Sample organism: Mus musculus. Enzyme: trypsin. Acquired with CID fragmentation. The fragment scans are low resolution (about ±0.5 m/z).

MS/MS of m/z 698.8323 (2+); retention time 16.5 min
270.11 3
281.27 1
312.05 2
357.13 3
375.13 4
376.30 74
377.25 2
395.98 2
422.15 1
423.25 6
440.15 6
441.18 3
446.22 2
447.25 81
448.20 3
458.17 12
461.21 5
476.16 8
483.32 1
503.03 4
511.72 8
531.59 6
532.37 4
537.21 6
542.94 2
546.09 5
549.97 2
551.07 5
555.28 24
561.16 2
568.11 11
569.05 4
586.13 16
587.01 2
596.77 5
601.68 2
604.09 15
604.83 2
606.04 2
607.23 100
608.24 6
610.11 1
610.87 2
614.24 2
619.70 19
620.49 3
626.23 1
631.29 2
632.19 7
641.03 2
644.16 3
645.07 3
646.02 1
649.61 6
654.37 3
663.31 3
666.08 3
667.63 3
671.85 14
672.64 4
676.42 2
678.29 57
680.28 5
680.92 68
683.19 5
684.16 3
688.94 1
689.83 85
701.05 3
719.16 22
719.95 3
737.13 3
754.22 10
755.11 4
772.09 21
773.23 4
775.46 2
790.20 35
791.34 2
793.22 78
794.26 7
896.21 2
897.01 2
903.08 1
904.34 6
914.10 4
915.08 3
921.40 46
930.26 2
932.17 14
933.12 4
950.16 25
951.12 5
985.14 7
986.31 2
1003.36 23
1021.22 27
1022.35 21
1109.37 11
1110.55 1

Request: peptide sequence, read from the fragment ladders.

Converting the precursor at m/z 698.8323 (2+) to neutral mass gives 1395.650 Da.

Take water plus a proton (19.018) as the start and read the y series from the C-terminus:
y1 376.30: +357.28 = K(+229.16)
y2 447.25: +70.95 = A
y3 607.23: +159.98 = C(+57.02)
y4 678.29: +71.06 = A
y5 793.22: +114.93 = D
y6 921.40: +128.18 = Q
y7 1022.35: +100.95 = T
y8 1109.37: +87.02 = S
Going from the last y ion to the whole peptide (MH+): 287.29 = a gap that fits M + R, or T + W (order open)

b series, read from the N-terminus, starting from a proton (1.007):
b ion 375.13: +374.12 = residues left unassigned
b ion 476.16: +101.03 = T
b ion 604.09: +127.93 = Q
b ion 719.16: +115.07 = D
b ion 790.20: +71.04 = A
b ion 950.16: +159.96 = C(+57.02)
b ion 1021.22: +71.06 = A
Interval from the last b ion to the full peptide (MH+ less H2O): 357.43 = K(+229.16)

The steps fix {287.29}STQDAC(cam)AK(tmt), where a mass stands for residues that they leave open.

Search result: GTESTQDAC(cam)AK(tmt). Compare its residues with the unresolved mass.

287.29 = GTE (calculated 287.112)
Total: 1395.650 Da calculated, 1395.650 Da from the precursor.

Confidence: confident, 99%
Interpreted peaks: y1 = 376.30; y2 = 447.25; y3 = 607.23; y4 = 678.29; y5 = 793.22; y6 = 921.40; y7 = 1022.35; y7(2+) = 511.72; y8 = 1109.37; y8(2+) = 555.28; y9(2+) = 619.70; b4 = 375.13; b5 = 476.16; b6 = 604.09; b7 = 719.16; b8 = 790.20; b9 = 950.16; b10 = 1021.22; y6-NH3 = 904.34; b5-H2O = 458.17; b6-H2O = 586.13; b9-H2O = 932.17; b10-H2O = 1003.36; parent-H2O(2+) = 689.83; y1 iso1 = 377.25; y2 iso1 = 448.20; b6-H2O iso1 = 587.01; y3 iso1 = 608.24; b8 iso1 = 791.34; y5 iso1 = 794.26; b9 iso1 = 951.12; y8 iso1 = 1110.55